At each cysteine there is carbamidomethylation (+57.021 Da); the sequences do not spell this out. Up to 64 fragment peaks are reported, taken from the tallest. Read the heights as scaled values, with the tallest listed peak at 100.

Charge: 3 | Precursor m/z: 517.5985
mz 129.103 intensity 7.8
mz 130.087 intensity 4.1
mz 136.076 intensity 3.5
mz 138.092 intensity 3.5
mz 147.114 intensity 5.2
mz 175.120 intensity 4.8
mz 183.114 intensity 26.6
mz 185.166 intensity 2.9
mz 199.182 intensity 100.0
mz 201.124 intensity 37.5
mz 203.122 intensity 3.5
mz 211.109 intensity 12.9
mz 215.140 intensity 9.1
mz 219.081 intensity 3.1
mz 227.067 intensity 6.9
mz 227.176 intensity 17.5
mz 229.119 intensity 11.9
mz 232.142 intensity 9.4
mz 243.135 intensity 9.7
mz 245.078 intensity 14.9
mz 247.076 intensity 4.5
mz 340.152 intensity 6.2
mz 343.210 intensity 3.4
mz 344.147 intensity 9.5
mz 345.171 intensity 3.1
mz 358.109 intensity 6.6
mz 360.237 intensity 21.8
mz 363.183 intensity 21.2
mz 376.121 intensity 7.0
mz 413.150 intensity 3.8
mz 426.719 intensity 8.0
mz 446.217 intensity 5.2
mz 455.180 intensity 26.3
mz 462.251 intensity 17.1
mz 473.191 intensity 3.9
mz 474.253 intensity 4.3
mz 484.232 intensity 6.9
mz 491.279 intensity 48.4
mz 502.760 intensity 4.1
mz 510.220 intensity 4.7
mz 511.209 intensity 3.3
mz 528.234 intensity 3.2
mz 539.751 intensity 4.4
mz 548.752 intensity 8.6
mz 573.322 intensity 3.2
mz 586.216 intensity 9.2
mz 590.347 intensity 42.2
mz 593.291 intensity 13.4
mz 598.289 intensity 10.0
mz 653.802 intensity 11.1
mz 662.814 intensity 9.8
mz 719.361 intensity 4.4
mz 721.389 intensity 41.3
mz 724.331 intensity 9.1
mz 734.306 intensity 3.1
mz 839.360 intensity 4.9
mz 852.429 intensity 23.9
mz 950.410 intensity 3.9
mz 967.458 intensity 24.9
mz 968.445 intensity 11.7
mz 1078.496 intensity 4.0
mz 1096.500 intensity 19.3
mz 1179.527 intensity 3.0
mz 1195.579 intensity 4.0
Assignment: LIEVEDMMVMGRK
Est. probability: 0.99
Modified residues: none
Backbone bonds with an ion: 10 of 12
Protein: Smoothelin-like protein 2 (SMTNL2, Q2TAL5)
Organism: Homo sapiens
Measured neutral mass: 1549.774 Da
Residues the ladder does not order: G11-R12
Annotated peaks: 129.103 y1-H2O | 130.087 y1-NH3 | 147.114 y1 | 199.182 a2 | 201.124 internal EV-CO | 211.109 internal EV-H2O | 215.140 internal IE-CO | 219.081 internal DM-CO | 227.067 internal ED-H2O | 227.176 b2 | 229.119 internal EV | 243.135 internal IE | 245.078 internal ED | 247.076 internal DM | 343.210 y3-NH3 | 344.147 internal VED | 345.171 internal MGR | 358.109 internal EDM-H2O | 360.237 y3 | 376.121 internal EDM | 426.719 y7(2+) | 473.191 internal EVED | 474.253 y4-NH3 | 484.232 y8(2+) | 491.279 y4 | 539.751 y9-H2O(2+) | 548.752 y9(2+) | 573.322 y5-NH3 | 590.347 y5 | 598.289 y10(2+) | 653.802 y11-H2O(2+) | 662.814 y11(2+) | 721.389 y6 | 852.429 y7 | 967.458 y8 | 1078.496 y9-H2O | 1096.500 y9 | 1195.579 y10

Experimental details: Organism(s): Homo sapiens. Digest: trypsin. Precursor fragmentation: HCD.